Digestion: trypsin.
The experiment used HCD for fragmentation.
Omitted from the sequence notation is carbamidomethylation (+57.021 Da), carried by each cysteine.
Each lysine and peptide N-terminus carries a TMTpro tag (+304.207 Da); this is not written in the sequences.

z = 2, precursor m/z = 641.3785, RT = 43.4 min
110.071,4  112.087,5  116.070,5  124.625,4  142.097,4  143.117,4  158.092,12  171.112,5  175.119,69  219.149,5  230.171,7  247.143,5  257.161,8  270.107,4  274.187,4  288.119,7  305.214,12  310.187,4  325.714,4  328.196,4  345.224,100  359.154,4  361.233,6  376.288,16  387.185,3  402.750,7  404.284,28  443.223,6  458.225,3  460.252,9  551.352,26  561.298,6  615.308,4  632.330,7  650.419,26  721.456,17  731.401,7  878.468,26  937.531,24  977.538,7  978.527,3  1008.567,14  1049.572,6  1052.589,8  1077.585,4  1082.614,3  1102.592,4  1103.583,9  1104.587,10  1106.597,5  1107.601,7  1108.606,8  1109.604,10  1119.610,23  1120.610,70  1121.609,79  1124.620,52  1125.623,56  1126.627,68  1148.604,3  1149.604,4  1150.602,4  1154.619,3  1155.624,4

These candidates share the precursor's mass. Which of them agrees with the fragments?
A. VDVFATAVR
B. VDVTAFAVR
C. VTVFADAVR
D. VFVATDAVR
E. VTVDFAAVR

Final answer: D, VFVATDAVR. b and y ions matched: 7 for A, 7 for B, 8 for C, 14 for D and 7 for E.

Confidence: 0.99
Fragment assignments:
  345.224 y3
  175.119 y1
  404.284 b1
  551.352 b2
  650.419 b3
  878.468 y8
  937.531 b6
  721.456 b4
  376.288 a1
  1008.567 b7
  305.214 whole tag
  158.092 y1-NH3
  460.252 y4
  257.161 y2-NH3
  632.330 y6
  288.119 ATD internal
  731.401 y7
  561.298 y5
  443.223 y4-NH3
  247.143 FV internal
  219.149 FV-CO internal
  112.087 immonium R-NH3
  171.112 VA internal
  328.196 y3-NH3
  143.117 VA-CO internal
  274.187 y2
  359.154 ATDA internal
  270.107 ATD-H2O internal
  615.308 y6-NH3
  387.185 VATD internal